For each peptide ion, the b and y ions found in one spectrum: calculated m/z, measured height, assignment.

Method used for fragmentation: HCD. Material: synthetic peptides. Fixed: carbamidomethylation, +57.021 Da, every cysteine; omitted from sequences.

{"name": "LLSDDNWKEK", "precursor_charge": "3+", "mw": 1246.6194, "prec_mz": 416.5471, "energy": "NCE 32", "mass": [147.1128,227.1754,276.1554,352.6899,404.2504,410.2034,467.7169,511.2329,544.2613,567.7749,590.3297,704.3726,819.3995,934.4265,1021.4585], "int": [53,31,41,17,65,41,39,100,4,7,48,52,71,52,62], "ann": ["y1","b2","y2","y5++","y3","y6++","y7++","y8++","b5","y9++","y4","y5","y6","y7","y8"]}

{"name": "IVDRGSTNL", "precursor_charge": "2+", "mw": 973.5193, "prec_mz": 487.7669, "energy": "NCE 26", "mass": [132.1019,213.1598,246.1448,365.1981,422.2196,431.2249,484.2878,628.3413,647.3471,729.3890,762.3741,843.4319,861.4424], "int": [12,22,7,2,9,7,2,5,3,23,100,36,37], "ann": ["y1","b2","y2","b7++","b8++","y8++","b4","b6","y6","b7","y7","b8","y8"]}

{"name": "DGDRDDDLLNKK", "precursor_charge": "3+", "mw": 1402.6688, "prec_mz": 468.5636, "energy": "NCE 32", "mass": [147.1128,173.0557,251.6710,275.2078,308.2130,337.6224,365.7265,389.2507,395.1359,423.2400,444.1837,451.6779,502.3347,558.8040,559.2107,615.4188,616.3175,644.8282,674.2376,730.4457,789.2646,845.4727,902.3486,1015.4327,1129.4756], "int": [14,5,9,16,18,4,6,41,10,1,4,1,56,4,11,8,7,9,38,3,100,1,21,3,1], "ann": ["y1","b2","y4++","y2","y5++","b6++","y6++","y3","b7++","y7++","b4","b8++","y4","y9++","b5","y5","y10++","y11++","b6","y6","b7","y7","b8","b9","b10"]}

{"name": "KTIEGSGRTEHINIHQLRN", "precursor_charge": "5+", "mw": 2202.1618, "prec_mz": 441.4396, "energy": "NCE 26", "mass": [133.0608,230.1499,265.6559,289.1619,334.1854,336.5297,343.2340,382.2160,390.7274,399.5388,402.2459,415.2299,437.2335,447.7488,472.2766,475.2478,504.2909,512.9425,529.9536,530.3045,558.6288,558.9643,577.9714,598.8046,620.9857,658.6803,667.3634,712.3680,768.9101,780.4475,894.4904], "int": [2,1,5,4,4,3,4,3,3,4,8,14,2,16,2,5,16,2,5,19,4,9,49,10,100,7,6,3,5,1,3], "ann": ["y1","b2","y4++","y2","y5++","y8+++","b3","y9+++","y6++","b11+++","y3","b8++","b12+++","y7++","b4","b13+++","y8++","b14+++","y13+++","y4","b15+++","y14+++","y15+++","b11++","y16+++","y17+++","y5","b13++","b14++","y6","y7"]}